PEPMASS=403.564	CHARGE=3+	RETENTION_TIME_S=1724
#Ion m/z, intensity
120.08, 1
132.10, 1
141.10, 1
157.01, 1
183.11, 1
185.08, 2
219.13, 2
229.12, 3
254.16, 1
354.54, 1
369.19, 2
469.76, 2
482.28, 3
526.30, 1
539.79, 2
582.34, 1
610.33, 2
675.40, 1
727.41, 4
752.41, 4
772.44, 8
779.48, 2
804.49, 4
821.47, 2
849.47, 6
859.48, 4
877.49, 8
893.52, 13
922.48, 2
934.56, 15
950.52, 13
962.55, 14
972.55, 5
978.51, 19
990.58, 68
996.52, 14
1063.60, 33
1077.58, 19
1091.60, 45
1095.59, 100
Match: IPRDNRPLEV (confidence 0.98)
Molecular formula: C52H89N17O16
Monoisotopic mass: 1207.6673 Da
Matched intensity: 57%
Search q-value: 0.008
Source protein: SH2 domain-containing protein 3C (SH2D3C, Q8N5H7)
Protein positions: 563-572
Species: Homo sapiens
Interpreted peaks:
- y2-H2O, 229.12
- int(PR), 254.16
- int(PRD), 369.19
- y6, 727.41
- b6, 752.41
- a7, 821.47
- b7, 849.47
- a8, 934.56
- b8, 962.55
- a9, 1063.60
- y9-H2O, 1077.58
- b9, 1091.60
- y9, 1095.59

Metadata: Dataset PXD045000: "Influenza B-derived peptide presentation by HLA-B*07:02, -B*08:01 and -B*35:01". This one is from Homo sapiens. The study identifies influenza B virus peptides presented by HLA-B*07:02, -B*08:01 and -B*35:01, using C1R B-lymphoblastoid cells transfected with each allele, infected with influenza B or left uninfected, and profiling HLA class I immunopeptidomes. This deposit holds the uninfected C1R.B*07:02 and C1R.B*35:01 samples, each split into 9 peptide fraction pools. Sample details: strain: C1R.B*07:02; material: B-lymphoblastoid cells; genotype: transfected with HLA-B*07:02; treatment: uninfected; extract: HLA class I peptides immunopurified with W6/32 antibody; fraction: pool 4. These peptides were analyzed without prior protease digestion. Acquisition instrument: Q Exactive.